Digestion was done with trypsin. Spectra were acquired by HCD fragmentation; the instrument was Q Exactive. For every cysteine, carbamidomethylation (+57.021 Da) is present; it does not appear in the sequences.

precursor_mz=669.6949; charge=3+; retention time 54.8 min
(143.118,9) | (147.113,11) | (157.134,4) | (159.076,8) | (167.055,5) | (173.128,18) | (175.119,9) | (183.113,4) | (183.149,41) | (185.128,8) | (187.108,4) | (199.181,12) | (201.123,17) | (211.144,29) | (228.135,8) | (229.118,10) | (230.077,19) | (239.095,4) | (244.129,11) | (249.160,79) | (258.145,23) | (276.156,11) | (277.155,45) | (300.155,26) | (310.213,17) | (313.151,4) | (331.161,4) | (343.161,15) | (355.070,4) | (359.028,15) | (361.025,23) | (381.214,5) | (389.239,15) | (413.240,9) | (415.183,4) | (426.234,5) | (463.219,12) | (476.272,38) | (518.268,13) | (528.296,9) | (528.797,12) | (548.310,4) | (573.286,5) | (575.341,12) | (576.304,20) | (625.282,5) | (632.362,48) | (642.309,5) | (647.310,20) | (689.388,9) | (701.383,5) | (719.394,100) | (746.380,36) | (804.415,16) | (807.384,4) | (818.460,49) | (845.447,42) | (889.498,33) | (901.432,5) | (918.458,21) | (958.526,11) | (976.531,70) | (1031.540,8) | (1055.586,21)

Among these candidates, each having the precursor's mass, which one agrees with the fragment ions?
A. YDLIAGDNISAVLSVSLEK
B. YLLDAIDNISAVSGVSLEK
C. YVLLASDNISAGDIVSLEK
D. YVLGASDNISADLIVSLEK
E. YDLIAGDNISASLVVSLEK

The answer is B, YLLDAIDNISAVSGVSLEK. Matching the b and y ions to the spectrum gives 6 for A, 16 for B, 5 for C, 5 for D and 6 for E.

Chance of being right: 0.99
What each peak is: y1+ 147.113, y2+ 276.156, y3+ 389.239, y4+ 476.272, y5+ 575.341, y6+ 632.362, y7+ 719.394, y8+ 818.460, y9+ 889.498, y10+ 976.531, b2+ 277.155, b5+ 576.304, b6+ 689.388, b7+ 804.415, b8+ 918.458, b9+ 1031.540, y2-H2O+ 258.145, y7-H2O+ 701.383, y10-H2O+ 958.526, b8-NH3+ 901.432, a2+ 249.160, a5+ 548.310, AI-CO internal 157.134, SA internal 159.076, IS-CO internal 173.128, IS-H2O internal 183.113, AI internal 185.128, VS internal 187.108, IS internal 201.123, NI internal 228.135, LD internal 229.118, DN internal 230.077, VSG internal 244.129, LDA internal 300.155, SGVS internal 331.161, IDN internal 343.161, LLDA internal 413.240, DAID internal 415.183